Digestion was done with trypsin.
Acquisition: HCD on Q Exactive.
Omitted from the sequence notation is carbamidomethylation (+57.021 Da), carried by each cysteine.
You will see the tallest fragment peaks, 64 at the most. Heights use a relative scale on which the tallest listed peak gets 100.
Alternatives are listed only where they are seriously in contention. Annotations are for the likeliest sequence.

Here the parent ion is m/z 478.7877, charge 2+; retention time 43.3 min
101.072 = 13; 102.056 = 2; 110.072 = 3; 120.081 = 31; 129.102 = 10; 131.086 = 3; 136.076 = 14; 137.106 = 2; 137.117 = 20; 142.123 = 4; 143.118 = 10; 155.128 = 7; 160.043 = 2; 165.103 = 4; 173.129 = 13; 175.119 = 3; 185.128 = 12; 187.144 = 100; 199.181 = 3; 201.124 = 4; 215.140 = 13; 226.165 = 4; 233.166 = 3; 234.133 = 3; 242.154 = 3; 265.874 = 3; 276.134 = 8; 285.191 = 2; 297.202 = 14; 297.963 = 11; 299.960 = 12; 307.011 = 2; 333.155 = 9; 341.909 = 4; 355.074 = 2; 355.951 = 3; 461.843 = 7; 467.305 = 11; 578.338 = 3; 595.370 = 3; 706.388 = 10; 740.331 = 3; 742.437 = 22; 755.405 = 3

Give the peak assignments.
| m/z | ion |
|---|---|
| 155.128 | y1 |
| 226.165 | y2 |
| 297.202 | y3 |
| 467.305 | y5 |
| 595.370 | y6 |
| 742.437 | y7 |
| 215.140 | b2 |
| 137.117 | y1-H2O |
| 578.338 | y6-NH3 |
| 187.144 | a2 |
| 185.128 | internal-IA |
| 276.134 | internal-FQ |
| 333.155 | internal-FQG |
| 101.072 | imm. Q |
| 120.081 | imm. F |

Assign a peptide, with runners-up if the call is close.
* TIFQGIAAK(+8.01) (99%)

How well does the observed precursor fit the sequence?
Taking 478.7864 as the calculated m/z, the error equals +2.7 ppm.

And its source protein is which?
6-phosphogluconate dehydrogenase, decarboxylating (PGD, P52209, Homo sapiens), residues 155 to 163.